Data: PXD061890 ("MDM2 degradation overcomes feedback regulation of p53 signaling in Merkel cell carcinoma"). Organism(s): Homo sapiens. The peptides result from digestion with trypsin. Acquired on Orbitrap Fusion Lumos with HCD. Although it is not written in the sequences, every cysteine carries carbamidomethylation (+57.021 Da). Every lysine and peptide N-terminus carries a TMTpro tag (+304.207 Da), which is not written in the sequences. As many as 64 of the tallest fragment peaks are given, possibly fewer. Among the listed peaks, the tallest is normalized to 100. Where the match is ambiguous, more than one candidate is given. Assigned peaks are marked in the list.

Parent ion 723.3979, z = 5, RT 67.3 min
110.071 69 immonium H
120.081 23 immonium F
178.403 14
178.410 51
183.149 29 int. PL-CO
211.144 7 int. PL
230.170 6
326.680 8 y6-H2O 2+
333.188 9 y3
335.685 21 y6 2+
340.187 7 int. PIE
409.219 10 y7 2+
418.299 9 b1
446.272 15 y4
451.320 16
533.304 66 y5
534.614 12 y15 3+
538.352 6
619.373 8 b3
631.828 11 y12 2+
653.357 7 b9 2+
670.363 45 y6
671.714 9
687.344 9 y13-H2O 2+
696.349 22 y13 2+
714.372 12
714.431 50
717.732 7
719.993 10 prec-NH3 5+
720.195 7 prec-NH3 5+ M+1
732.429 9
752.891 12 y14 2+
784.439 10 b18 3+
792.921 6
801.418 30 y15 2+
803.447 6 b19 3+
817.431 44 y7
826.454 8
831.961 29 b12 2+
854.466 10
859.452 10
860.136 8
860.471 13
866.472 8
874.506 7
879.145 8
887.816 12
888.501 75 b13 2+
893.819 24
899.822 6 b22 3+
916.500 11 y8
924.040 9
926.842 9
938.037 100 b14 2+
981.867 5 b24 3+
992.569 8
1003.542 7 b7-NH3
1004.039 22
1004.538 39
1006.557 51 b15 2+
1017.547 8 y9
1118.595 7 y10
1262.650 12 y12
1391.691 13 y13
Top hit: LNSVQSSERPLFLVHPIEGSTTVFHSLASR
Confidence: 99%
Molecular formula: C155[13C]7H259N43[15N]2O48
Monoisotopic mass: 3611.9385 Da
Mass error: +4.0 ppm
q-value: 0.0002
Protein: Fatty acid synthase (FASN, P49327)
Protein positions: 2234-2263
Neutral mass: 3611.953 Da